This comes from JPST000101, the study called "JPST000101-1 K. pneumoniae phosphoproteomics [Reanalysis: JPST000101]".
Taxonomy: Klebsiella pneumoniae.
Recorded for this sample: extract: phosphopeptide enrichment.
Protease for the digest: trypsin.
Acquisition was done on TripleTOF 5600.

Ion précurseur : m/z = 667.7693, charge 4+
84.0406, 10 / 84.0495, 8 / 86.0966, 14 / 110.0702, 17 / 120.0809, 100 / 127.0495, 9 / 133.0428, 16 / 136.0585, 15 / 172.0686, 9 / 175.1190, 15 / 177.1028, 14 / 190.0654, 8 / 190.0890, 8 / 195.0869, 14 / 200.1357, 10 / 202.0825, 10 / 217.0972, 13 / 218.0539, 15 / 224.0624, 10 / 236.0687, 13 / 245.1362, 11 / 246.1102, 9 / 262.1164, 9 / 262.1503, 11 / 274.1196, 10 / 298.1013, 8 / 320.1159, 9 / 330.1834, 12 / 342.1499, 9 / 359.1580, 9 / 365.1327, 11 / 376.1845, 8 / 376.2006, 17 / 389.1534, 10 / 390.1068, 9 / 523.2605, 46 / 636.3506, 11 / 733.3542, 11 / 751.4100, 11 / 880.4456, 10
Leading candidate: DGC[+57.0215]GFSFGDGC[+57.0215]HGSDSQFNLFNSR (90%)
Formula: C111H154N34O40S2
Error: -0.8 ppm
Bonds covered: 5 of 23
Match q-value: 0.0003
Protein match: nitrate reductase (quinone) (narH, A0A377XXM0)
Residues: 473-496
Measured neutral mass: 2667.048 Da
Order not shown by the fragments: D1-G4, F5-N19, F21-N22
Peak labels: [(175.12, "y1"), (262.15, "y2"), (523.26, "y4"), (636.35, "y5"), (390.11, "b4"), (733.35, "y6-NH3"), (195.09, "HG internal"), (202.08, "NS internal"), (262.12, "FN internal"), (86.10, "imm L/I"), (110.07, "imm H"), (120.08, "imm F"), (133.04, "imm C(cam)")]